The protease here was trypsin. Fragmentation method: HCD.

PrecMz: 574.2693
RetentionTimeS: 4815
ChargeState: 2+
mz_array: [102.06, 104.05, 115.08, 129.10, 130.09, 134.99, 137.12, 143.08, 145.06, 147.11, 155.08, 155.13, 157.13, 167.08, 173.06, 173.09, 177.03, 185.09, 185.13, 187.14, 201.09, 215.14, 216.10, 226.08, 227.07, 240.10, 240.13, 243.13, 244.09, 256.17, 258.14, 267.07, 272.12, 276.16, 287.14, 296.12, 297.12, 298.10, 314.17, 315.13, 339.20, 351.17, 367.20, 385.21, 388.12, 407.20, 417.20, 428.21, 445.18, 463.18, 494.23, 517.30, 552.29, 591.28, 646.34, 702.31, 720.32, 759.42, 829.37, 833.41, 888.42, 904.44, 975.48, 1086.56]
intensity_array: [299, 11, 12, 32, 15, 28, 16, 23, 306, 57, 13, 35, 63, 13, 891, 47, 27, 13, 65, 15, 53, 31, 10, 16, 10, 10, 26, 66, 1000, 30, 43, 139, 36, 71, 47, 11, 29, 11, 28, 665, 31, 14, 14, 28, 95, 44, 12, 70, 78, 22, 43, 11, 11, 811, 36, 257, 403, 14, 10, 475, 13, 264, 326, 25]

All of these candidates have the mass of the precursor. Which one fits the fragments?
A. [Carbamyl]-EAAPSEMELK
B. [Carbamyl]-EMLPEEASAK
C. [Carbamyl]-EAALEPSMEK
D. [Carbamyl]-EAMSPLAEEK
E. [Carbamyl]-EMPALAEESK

[Carbamyl]-EAALEPSMEK, candidate C. Counting the matched b and y ions gives 8 for A, 3 for B, 14 for C, 6 for D and 3 for E.

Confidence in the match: 99%
Matched peaks: [(147.11, "y1"), (276.16, "y2"), (407.20, "y3"), (494.23, "y4"), (591.28, "y5"), (720.32, "y6"), (833.41, "y7"), (417.20, "y7^2"), (904.44, "y8"), (975.48, "y9"), (173.06, "b1"), (244.09, "b2"), (315.13, "b3"), (428.21, "b4"), (129.10, "y1-H2O"), (130.09, "y1-NH3"), (258.14, "y2-H2O"), (702.31, "y6-H2O"), (226.08, "b2-H2O"), (297.12, "b3-H2O"), (145.06, "a1"), (216.10, "a2"), (287.14, "a3"), (143.08, "int AA"), (157.13, "int AL-CO"), (167.08, "int PS-H2O"), (185.09, "int PS"), (185.13, "int AL"), (215.14, "int LE-CO"), (243.13, "int LE"), (256.17, "int AAL"), (314.17, "int ALE"), (385.21, "int AALE"), (445.18, "int EPSM"), (102.06, "immonium E"), (104.05, "immonium M")]